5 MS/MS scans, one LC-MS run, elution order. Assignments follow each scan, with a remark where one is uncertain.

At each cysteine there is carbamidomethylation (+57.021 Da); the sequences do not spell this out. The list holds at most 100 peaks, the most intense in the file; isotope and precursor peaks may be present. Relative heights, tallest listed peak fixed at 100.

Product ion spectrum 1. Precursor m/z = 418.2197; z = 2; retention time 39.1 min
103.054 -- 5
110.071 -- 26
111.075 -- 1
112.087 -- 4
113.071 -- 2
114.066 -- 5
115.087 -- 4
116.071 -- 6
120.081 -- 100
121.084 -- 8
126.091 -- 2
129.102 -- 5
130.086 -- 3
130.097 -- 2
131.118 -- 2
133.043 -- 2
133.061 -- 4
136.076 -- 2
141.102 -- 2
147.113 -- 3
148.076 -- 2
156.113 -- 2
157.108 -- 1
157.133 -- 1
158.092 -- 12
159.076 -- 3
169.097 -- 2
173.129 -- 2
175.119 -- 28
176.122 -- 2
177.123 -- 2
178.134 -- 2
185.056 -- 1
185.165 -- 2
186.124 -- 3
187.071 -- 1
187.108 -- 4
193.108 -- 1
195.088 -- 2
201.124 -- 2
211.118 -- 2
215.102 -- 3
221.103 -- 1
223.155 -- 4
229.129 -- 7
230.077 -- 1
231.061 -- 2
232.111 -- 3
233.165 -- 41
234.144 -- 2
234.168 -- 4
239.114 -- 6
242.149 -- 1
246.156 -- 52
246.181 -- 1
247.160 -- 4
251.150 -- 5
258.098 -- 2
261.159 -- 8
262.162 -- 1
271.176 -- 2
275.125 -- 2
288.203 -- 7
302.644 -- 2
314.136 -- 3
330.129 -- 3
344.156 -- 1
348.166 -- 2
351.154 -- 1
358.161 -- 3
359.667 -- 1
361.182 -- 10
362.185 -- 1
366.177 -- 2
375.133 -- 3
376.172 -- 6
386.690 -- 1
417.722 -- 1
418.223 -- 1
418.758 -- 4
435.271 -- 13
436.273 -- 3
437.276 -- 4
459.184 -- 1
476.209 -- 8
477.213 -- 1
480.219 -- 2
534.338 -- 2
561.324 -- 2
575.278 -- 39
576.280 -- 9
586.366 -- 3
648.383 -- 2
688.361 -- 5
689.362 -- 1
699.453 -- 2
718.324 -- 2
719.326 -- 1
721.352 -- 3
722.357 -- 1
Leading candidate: FIVDDAR, 98%
Residues whose order the peaks leave open: none
Annotation: [(120.081, "F immonium"), (246.156, "y(2)+"), (233.165, "a(2)+"), (575.278, "y(5)+"), (175.119, "y(1)+"), (158.092, "y(1)-NH3+"), (361.182, "y(3)+"), (576.280, "y(5)+ iso1"), (476.209, "y(4)+"), (261.159, "b(2)+"), (121.084, "F immonium iso1"), (229.129, "y(2)-NH3+"), (688.361, "y(6)+"), (112.087, "R-NH3 immonium"), (234.168, "a(2)+ iso1"), (247.160, "y(2)+ iso1"), (187.108, "internal VD-CO"), (159.076, "internal DA-CO"), (330.129, "internal VDD"), (215.102, "internal VD"), (231.061, "internal DD"), (176.122, "y(1)+ iso1"), (362.185, "y(3)+ iso1"), (157.108, "y(1)-H2O+"), (187.071, "internal DA"), (262.162, "b(2)+ iso1"), (344.156, "y(3)-NH3+"), (477.213, "y(4)+ iso1"), (689.362, "y(6)+ iso1"), (459.184, "y(4)-NH3+")]
Probable co-eluting peptide: THHLDNVFIR/3 at m/z 417.89, with b(2)+ 239.114, y(2)+ 288.203, b(3)+ 376.172, y(3)+ 435.271, y(4)+ 534.338, y(5)+ 648.383, b(6)+ 718.324

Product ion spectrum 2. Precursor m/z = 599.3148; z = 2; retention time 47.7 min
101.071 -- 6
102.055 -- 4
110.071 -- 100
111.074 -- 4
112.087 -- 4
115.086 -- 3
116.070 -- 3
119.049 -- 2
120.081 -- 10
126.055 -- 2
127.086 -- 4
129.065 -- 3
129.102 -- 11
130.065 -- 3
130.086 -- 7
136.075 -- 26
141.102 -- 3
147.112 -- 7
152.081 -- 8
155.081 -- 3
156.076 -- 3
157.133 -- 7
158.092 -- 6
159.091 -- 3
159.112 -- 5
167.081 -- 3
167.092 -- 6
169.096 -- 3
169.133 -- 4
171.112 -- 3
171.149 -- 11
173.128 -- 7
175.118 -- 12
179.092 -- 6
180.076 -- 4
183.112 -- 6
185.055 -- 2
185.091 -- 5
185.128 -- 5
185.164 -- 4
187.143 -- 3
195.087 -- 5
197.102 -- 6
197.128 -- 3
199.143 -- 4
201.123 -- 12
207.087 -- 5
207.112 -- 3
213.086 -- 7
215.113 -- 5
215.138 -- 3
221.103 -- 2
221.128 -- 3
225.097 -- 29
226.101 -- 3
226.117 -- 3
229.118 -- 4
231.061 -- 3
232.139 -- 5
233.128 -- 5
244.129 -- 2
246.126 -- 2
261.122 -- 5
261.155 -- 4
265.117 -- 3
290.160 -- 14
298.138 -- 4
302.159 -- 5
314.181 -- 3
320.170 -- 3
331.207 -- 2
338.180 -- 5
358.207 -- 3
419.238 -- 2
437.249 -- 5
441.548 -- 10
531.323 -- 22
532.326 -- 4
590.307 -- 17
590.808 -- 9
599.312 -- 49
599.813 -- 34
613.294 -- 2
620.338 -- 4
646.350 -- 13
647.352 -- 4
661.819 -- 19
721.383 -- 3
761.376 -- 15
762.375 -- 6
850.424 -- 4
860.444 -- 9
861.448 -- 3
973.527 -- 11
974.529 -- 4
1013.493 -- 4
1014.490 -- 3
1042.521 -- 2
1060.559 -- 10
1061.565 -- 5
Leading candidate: LAYETPYVNK, 80%
Annotation: [(599.312, "precursor++"), (599.813, "precursor++ iso1"), (136.075, "Y immonium"), (590.307, "precursor-H2O++"), (129.102, "y(1)-H2O+"), (590.808, "precursor-H2O++ iso1"), (147.112, "y(1)+"), (157.133, "a(2)+"), (130.086, "y(1)-NH3+"), (302.159, "y(5)-NH3++"), (185.128, "b(2)+"), (261.155, "y(2)+"), (1013.493, "y(8)+"), (620.338, "y(5)+"), (850.424, "y(7)+"), (102.055, "E immonium"), (721.383, "y(6)+"), (1014.490, "y(8)+ iso1"), (244.129, "y(2)-NH3+")]

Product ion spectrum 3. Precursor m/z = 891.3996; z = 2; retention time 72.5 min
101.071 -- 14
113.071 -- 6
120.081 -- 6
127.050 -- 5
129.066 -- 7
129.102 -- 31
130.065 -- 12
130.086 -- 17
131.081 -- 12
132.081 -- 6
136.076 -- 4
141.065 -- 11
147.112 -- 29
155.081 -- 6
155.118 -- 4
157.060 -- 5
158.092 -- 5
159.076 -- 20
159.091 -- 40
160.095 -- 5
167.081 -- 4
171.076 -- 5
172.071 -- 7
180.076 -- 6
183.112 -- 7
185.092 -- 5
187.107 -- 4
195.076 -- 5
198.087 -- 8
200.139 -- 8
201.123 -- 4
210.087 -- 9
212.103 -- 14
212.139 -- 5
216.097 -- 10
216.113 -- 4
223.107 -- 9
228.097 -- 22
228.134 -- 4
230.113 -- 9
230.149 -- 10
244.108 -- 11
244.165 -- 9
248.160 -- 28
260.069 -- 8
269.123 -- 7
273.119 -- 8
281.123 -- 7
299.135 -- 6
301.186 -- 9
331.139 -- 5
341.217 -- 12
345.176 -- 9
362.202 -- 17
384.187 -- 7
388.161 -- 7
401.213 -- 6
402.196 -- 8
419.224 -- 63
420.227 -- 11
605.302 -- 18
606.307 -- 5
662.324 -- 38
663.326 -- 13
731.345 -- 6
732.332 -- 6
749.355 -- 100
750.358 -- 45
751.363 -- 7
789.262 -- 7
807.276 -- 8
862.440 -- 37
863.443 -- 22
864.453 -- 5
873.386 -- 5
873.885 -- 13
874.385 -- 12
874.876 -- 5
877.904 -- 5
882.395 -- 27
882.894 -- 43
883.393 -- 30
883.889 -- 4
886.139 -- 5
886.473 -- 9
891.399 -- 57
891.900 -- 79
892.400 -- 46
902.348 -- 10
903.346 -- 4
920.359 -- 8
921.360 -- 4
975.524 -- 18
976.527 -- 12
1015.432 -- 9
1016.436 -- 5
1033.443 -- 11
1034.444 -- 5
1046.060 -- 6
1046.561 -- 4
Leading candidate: unassigned

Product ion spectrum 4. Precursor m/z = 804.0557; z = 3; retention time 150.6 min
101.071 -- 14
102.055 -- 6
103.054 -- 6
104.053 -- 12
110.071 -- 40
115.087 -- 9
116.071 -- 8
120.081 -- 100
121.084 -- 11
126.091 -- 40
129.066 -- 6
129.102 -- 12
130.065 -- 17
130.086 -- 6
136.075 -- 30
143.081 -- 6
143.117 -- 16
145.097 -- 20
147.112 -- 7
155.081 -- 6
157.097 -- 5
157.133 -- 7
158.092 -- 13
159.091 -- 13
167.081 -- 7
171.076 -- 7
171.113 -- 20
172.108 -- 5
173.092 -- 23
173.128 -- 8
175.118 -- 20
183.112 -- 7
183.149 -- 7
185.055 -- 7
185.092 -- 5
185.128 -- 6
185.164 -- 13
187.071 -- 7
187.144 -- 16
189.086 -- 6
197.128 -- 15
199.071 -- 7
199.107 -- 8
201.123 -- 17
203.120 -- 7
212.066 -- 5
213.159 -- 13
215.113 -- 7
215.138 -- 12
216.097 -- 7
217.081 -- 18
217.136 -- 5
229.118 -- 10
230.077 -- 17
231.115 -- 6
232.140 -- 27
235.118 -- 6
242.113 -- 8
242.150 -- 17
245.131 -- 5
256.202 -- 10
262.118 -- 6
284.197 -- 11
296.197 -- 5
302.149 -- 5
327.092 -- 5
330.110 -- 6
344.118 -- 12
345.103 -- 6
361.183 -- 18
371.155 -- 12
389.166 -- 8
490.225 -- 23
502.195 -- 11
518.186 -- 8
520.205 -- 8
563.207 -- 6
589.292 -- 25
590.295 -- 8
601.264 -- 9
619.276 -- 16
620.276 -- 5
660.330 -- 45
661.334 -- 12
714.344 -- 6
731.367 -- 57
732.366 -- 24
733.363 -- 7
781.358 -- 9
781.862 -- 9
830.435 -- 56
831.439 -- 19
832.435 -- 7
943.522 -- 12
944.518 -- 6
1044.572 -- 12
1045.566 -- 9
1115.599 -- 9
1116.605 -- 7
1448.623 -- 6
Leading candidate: no reliable match
Part of the spectrum fits: TASEMVLADDNFATIVAAVEEGR/3 at m/z 803.73, with b(2)+ 173.092, y(1)+ 175.118, y(2)+ 232.140, y(3)+ 361.183, b(4)+ 389.166, y(4)+ 490.225, b(5)+ 520.205, y(5)+ 589.292, b(6)+ 619.276, y(6)+ 660.330, y(7)+ 731.367, y(8)+ 830.435, y(9)+ 943.522, y(10)+ 1044.572, y(11)+ 1115.599

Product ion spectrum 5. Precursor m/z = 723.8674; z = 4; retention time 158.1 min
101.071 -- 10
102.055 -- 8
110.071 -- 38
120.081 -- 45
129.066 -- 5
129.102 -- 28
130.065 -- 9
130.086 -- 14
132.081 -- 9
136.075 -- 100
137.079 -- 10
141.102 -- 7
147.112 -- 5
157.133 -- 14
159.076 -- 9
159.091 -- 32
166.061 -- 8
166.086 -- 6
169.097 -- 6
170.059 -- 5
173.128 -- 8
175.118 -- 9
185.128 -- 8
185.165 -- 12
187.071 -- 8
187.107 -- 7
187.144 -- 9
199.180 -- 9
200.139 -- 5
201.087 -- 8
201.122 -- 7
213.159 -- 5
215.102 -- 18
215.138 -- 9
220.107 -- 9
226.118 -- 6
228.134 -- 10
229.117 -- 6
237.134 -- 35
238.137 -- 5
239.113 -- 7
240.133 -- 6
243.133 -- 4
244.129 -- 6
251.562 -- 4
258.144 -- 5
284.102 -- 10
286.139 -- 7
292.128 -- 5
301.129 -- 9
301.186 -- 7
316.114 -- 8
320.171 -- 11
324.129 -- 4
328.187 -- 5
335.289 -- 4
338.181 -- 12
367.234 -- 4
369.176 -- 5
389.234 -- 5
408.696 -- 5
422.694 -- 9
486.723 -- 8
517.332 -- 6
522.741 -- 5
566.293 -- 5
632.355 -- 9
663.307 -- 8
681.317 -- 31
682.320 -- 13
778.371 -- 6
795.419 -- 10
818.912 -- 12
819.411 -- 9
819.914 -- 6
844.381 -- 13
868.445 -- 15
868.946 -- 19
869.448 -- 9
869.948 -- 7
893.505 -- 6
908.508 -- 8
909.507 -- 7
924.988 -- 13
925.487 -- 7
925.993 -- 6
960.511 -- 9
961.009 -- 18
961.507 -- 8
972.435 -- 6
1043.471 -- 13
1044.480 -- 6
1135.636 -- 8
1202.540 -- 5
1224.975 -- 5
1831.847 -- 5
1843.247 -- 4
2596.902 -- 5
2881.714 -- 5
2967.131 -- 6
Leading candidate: unknown

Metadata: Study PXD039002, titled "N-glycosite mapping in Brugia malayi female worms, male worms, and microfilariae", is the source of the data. Organism: Brugia malayi. The study maps N-linked glycosylation sites across the proteome of the filarial parasite Brugia malayi at three host stages: adult female worms, adult male worms and microfilariae. Tryptic peptides were deglycosylated with PNGase F in 18O water, either without enrichment (total) or after Fbs1-GYR enrichment of N-glycopeptides. Each stage sample was a pooled lysate analysed in technical triplicate. Conditions of this sample: material: microfilariae; time: microfilariae; treatment: PNGase F deglycosylation in 18O water; extract: total tryptic peptides (no enrichment). The digest was prepared with trypsin. Recorded with HCD fragmentation (instrument: Q Exactive).